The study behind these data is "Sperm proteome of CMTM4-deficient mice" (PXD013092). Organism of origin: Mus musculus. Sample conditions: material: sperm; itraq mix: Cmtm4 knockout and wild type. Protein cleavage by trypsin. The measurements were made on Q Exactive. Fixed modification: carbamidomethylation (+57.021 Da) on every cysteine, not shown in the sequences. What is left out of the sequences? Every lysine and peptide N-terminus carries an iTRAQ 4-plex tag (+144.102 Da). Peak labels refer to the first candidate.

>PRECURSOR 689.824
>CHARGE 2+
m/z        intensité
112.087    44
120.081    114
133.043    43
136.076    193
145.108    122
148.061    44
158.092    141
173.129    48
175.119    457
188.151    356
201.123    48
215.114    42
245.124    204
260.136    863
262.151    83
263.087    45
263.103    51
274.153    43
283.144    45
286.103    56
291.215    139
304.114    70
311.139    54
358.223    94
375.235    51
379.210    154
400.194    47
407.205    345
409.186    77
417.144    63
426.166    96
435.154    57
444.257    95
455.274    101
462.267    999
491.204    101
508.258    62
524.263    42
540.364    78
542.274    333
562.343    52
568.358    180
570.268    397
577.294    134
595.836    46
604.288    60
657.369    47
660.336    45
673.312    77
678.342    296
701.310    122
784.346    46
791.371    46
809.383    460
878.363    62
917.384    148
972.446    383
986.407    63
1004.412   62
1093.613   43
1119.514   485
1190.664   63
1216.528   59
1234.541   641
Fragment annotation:
462.267	y4
260.136	b1
1119.514	y9
809.383	y7
175.119	y1
570.268	b3
972.446	y8
407.205	b2
542.274	a3
678.342	y6
245.124	y2-NH3
136.076	Y immonium
379.210	a2
917.384	b6
158.092	y1-NH3
577.294	y5
701.310	b4
145.108	cleaved tag
120.081	F immonium
444.257	y4-H2O
262.151	y2
673.312	a4
304.114	int(TDS)
986.407	b7-H2O
1004.412	b7
435.154	int(MTDS)
286.103	int(TDS-H2O)
311.139	int(FY)
375.235	y3
173.129	int(SI-CO)
201.123	int(SI)
791.371	y7-H2O
784.346	b5-H2O
283.144	int(FY-CO)
660.336	y6-H2O
112.087	R-NH3 immonium
Call: DFYMTDSISR [very strong]
Modified residues: only the fixed ones
Monoisotopic mass: 1377.6357 Da
Explained intensity: 73%
Bonds covered: 9 of 9
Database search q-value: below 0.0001
Protein match: NADH-ubiquinone oxidoreductase 75 kDa subunit, mitochondrial (Ndufs1, Q91VD9)
Position in protein: 693-702
Order not fixed by the main ion series: none